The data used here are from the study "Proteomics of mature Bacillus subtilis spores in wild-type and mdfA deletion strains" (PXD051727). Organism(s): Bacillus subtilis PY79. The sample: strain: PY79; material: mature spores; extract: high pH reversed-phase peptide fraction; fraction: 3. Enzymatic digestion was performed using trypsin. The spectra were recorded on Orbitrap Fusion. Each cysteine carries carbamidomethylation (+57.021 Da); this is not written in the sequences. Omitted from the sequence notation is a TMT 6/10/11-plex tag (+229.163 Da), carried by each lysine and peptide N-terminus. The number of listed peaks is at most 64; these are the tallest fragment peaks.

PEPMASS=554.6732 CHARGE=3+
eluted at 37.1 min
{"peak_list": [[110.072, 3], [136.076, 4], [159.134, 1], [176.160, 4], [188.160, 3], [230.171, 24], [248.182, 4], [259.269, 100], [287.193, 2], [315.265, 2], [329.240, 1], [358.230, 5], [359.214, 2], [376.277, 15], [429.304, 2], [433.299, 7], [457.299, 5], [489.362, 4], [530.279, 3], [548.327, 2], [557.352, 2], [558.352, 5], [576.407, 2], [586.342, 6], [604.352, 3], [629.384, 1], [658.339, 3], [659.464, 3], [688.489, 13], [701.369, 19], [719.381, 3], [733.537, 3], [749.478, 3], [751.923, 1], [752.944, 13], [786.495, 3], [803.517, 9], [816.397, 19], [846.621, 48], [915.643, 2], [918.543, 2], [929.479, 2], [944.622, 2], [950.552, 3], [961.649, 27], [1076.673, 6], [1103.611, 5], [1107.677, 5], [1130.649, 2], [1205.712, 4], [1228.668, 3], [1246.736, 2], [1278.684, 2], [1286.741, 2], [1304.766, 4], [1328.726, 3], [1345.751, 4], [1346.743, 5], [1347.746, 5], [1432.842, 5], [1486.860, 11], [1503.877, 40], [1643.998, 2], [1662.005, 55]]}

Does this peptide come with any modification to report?
Yes. Modification(s): deamidation on N5 and deamidation on N6.

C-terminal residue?
That is lysine (K).

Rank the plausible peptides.
GAVEN[+0.9840]N[+0.9840]LKK
Estimated probability: 99%

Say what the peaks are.
1662.005 → prec
846.621 → y_3
961.649 → y_4
230.171 → whole tag
701.369 → b_5
816.397 → b_6
376.277 → y_1
586.342 → b_4
1076.673 → y_5
457.299 → b_3
358.230 → b_2
1205.712 → y_6
733.537 → y_2
944.622 → y_4-NH3
429.304 → a_3
287.193 → b_1
1286.741 → b_8
929.479 → b_7